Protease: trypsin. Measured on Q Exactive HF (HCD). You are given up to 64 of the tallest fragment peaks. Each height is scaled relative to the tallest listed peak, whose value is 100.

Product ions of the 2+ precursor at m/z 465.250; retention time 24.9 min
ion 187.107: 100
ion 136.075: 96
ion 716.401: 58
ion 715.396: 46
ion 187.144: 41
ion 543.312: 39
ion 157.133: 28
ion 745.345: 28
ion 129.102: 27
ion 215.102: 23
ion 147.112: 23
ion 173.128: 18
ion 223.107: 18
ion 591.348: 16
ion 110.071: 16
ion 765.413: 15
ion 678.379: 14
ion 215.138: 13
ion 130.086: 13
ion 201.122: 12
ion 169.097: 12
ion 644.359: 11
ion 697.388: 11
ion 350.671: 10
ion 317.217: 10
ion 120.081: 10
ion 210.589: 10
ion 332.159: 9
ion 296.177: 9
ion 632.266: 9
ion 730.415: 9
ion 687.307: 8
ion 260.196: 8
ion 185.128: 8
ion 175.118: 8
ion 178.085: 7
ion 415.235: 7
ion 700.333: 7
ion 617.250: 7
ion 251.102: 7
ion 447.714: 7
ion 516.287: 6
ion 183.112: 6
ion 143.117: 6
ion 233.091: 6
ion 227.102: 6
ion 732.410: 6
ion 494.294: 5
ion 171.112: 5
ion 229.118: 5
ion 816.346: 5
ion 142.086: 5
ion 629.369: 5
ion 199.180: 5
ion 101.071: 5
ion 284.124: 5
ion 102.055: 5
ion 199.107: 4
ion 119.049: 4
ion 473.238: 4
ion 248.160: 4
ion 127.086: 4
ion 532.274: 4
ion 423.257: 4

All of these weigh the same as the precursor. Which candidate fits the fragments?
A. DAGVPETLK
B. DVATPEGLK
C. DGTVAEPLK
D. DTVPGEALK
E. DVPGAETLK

B, which is DVATPEGLK.

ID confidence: 0.99
Fragment ions: [(147.112, "y1+"), (260.196, "y2+"), (317.217, "y3+"), (543.312, "y5+"), (644.359, "y6+"), (715.396, "y7+"), (215.102, "b2+"), (129.102, "y1-H2O+"), (130.086, "y1-NH3+"), (697.388, "y7-H2O+"), (187.107, "a2+"), (284.124, "int(PEG)"), (102.055, "immonium E")]